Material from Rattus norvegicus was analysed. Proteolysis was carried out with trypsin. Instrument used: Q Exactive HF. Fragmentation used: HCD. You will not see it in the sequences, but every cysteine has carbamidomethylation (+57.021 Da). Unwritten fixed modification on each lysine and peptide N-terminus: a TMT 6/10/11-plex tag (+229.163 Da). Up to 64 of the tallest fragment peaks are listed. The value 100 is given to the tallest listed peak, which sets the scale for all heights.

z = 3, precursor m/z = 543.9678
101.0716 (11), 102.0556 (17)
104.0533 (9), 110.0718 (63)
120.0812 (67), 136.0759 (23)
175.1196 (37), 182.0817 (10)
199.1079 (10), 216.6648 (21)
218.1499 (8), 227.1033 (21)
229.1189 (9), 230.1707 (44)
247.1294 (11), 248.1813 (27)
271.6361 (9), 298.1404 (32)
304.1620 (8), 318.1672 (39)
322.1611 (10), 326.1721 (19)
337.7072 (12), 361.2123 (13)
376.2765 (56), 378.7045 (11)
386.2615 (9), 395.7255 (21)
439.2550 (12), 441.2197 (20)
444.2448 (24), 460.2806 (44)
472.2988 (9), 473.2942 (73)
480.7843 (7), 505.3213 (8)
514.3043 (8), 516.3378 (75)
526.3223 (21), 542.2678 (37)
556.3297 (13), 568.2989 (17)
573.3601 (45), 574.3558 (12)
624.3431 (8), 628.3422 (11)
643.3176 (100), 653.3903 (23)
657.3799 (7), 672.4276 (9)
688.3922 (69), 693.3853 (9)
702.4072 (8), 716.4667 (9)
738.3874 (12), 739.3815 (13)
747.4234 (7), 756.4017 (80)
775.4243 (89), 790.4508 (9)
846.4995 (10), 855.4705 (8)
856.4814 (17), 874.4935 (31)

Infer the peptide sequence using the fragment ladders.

The precursor ion (m/z 543.9678, charge 3+) has a neutral mass of 1628.882 Da.

The y-ion series, read from the C-terminus, with a start of 19.018 (water plus a proton):
y1 175.1196: +156.1018 = R
y2 304.1620: +129.0424 = E
y3 441.2197: +137.0577 = H
y4 542.2678: +101.0481 = T
y5 643.3176: +101.0498 = T
y6 756.4017: +113.0841 = L/I
y7 855.4705: +99.0688 = V
From: last y ion; to: whole peptide (MH+); difference: 774.42 = a gap, left open

b ladder from the N-terminus, baseline proton = 1.007:
b1 361.2123: +360.2050 = M with the terminal +229.16
b2 460.2806: +99.0683 = V
b3 573.3601: +113.0795 = L/I
b4 688.3922: +115.0321 = D
b5 775.4243: +87.0321 = S
b6 874.4935: +99.0692 = V

The matched peptide reads MVLDSVLTTHER and has a calculated mass of 1628.876 Da. Telling L from I takes more than these masses.

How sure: secure, 99%
Fragment annotation:
ion	m/z
immonium E	102.0556
immonium M	104.0533
immonium H	110.0718
y1	175.1196
internal-LD	229.1189
intact tag	230.1707
y4^2+	271.6361
y2	304.1620
y5^2+	322.1611
b1	361.2123
y6^2+	378.7045
y3	441.2197
b2	460.2806
y4	542.2678
b3	573.3601
y5	643.3176
b4	688.3922
y6-H2O	738.3874
y6-NH3	739.3815
y6	756.4017
b5	775.4243
a6	846.4995
y7	855.4705
b6-H2O	856.4814
b6	874.4935